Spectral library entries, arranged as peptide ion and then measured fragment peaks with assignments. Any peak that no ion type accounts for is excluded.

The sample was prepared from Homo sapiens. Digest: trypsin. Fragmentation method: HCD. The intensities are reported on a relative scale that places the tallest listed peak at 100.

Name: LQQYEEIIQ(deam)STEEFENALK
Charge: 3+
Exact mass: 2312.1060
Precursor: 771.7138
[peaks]
(199.181) 12.4 int. II-CO
(215.140) 14.1 int. EI-CO
(225.124) 12.3 b2-NH3
(227.175) 10.2 int. II
(231.099) 9.5 int. TE
(242.150) 37.6 b2
(243.134) 27.3 int. EI
(259.092) 16.7 int. EE
(260.197) 20.6 y2
(293.113) 8.1 int. YE
(331.235) 11.2 y3
(370.208) 25.1 b3
(445.277) 32.6 y4
(533.276) 9.6 b4
(535.244) 10.9 int. YEEI
(574.322) 24.7 y5
(644.311) 11.5 b5-H2O
(662.322) 20.4 b5
(704.356) 9.6 y6-NH3
(721.388) 59.8 y6
(773.358) 11.1 b6-H2O
(774.343) 12.4 b6-NH3
(791.358) 70.1 b6
(832.432) 9.4 y7-H2O
(850.428) 68.3 y7
(876.450) 9.3 a7
(886.423) 26.5 b7-H2O
(887.418) 27.3 b7-NH3
(904.442) 100.0 b7
(961.459) 22.1 y8-H2O
(979.469) 57.1 y8
(1017.524) 24.4 b8
(1080.524) 40.2 y9
(1091.511) 9.4 y18-H2O++
(1146.577) 10.0 b9
(1149.558) 12.3 y10-H2O
(1150.516) 11.7 y10-NH3
(1167.550) 65.6 y10
(1278.575) 14.8 y11-H2O
(1296.593) 48.5 y11
(1409.683) 13.4 y12
Match confidence: 95%

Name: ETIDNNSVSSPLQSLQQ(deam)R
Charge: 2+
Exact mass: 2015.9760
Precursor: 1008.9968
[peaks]
(213.086) 9.3 b2-H2O
(215.139) 1.9 int. TI
(230.077) 2.0 int. DN
(231.097) 5.2 b2
(304.161) 5.6 y2
(326.171) 5.9 b3-H2O
(432.220) 14.0 y3
(441.199) 6.8 b4-H2O
(545.304) 6.9 y4
(555.238) 2.6 b5-H2O
(632.337) 24.2 y5
(669.288) 6.4 b6-H2O
(670.270) 2.3 b6-NH3
(756.319) 7.1 b7-H2O
(760.398) 14.0 y6
(855.381) 2.2 b8-H2O
(970.532) 68.5 y8
(1057.564) 36.9 y9
(1127.579) 5.2 y10-NH3
(1144.594) 100.0 y10
(1243.671) 27.5 y11
(1330.695) 25.7 y12
(1444.731) 15.6 y13
(1558.775) 5.2 y14
(1559.788) 5.5 y14 isotope
Match confidence: 95%

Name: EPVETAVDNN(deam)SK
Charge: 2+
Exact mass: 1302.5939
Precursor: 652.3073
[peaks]
(197.128) 1.8 int. PV
(199.108) 7.0 a2
(201.123) 8.9 int. VE-CO
(209.092) 20.0 b2-H2O
(216.135) 2.4 y2-H2O
(227.102) 3.0 b2
(229.118) 31.8 int. VE
(230.077) 2.2 int. DN
(234.145) 21.4 y2
(286.137) 1.6 int. AVD
(308.161) 5.3 b3-H2O
(312.155) 12.3 int. VET-H2O
(317.108) 1.7 int. NN(deam)S
(326.171) 6.3 b3
(330.168) 9.2 int. VET
(349.172) 8.0 y3
(401.205) 1.6 int. VETA
(437.204) 16.0 b4-H2O
(463.216) 24.0 y4
(530.256) 2.1 y10-H2O++
(530.753) 2.1 y10-H2O++ isotope
(538.249) 10.5 b5-H2O
(560.230) 2.6 y5-H2O
(561.216) 2.5 y5-NH3
(578.242) 64.4 y5
(587.784) 7.1 y11++
(609.288) 5.2 b6-H2O
(659.299) 2.6 y6-H2O
(660.286) 4.6 y6-NH3
(677.309) 56.2 y6
(731.327) 2.2 y7-NH3
(748.347) 80.6 y7
(831.385) 5.0 y8-H2O
(832.372) 5.7 y8-NH3
(849.395) 100.0 y8
(960.427) 24.2 y9-H2O
(978.435) 52.4 y9
(1077.509) 20.8 y10
Match confidence: 98%

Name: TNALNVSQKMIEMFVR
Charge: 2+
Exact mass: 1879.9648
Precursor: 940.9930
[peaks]
(120.081) 9.1 imm F
(157.134) 6.0 int. AL-CO
(175.120) 20.8 y1
(185.129) 6.6 int. AL
(215.140) 10.1 int. IE-CO
(216.099) 53.1 b2
(228.135) 5.7 int. LN
(243.135) 4.8 int. IE
(257.161) 4.4 y2-NH3
(269.125) 4.7 b3-H2O
(274.189) 6.8 y2
(287.136) 100.0 b3
(299.173) 11.6 int. NAL
(372.223) 8.8 a4
(400.221) 13.2 b4
(421.258) 12.6 y3
(496.253) 5.6 b5-H2O
(497.240) 12.4 b5-NH3
(514.263) 16.1 b5
(552.298) 30.1 y4
(585.337) 4.6 a6
(595.323) 5.0 b6-H2O
(596.309) 15.6 b6-NH3
(613.335) 25.5 b6
(634.829) 4.3 y10++
(635.333) 4.9 y10++ isotope
(681.343) 23.7 y5
(741.390) 17.1 y12++
(794.427) 26.4 y6
(797.928) 18.1 y13++
(833.443) 23.6 y14++
(890.462) 5.5 y15++
(925.468) 46.6 y7
(931.987) 11.7 prec-H2O++
(932.485) 26.4 prec-NH3++
(1053.561) 30.6 y8
(1087.562) 6.1 b10
(1181.625) 22.6 y9
(1200.645) 4.4 b11
(1201.652) 6.4 b11 isotope
(1251.630) 5.4 y10-NH3
(1268.656) 95.3 y10
(1367.724) 31.0 y11
(1464.747) 10.2 y12-NH3
(1465.744) 10.6 y12-NH3 isotope
(1481.772) 39.0 y12
(1482.766) 39.7 y12 isotope
(1594.858) 5.9 y13
Match confidence: 99%

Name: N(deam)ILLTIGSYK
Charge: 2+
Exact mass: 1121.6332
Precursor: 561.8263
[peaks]
(187.144) 3.5 int. LT-CO
(197.129) 1.2 int. LT-H2O
(199.180) 10.5 int. IL-CO
(201.123) 100.0 a2
(215.138) 4.2 int. LT
(227.175) 5.3 int. IL
(229.118) 50.3 b2
(240.134) 1.1 int. IGS-H2O
(258.145) 1.2 int. IGS
(310.175) 6.7 y2
(310.212) 2.4 int. LLT-H2O
(328.222) 3.3 int. LLT
(342.202) 21.0 b3
(397.206) 8.1 y3
(436.219) 2.4 y4-H2O
(438.763) 2.2 y8-H2O++
(454.229) 23.8 y4
(455.287) 1.3 b4
(538.323) 2.1 b5-H2O
(567.313) 17.5 y5
(650.348) 4.2 y6-H2O
(668.362) 65.8 y6
(763.434) 8.1 y7-H2O
(781.445) 60.9 y7
(876.517) 5.6 y8-H2O
(894.529) 64.9 y8
Match confidence: 99%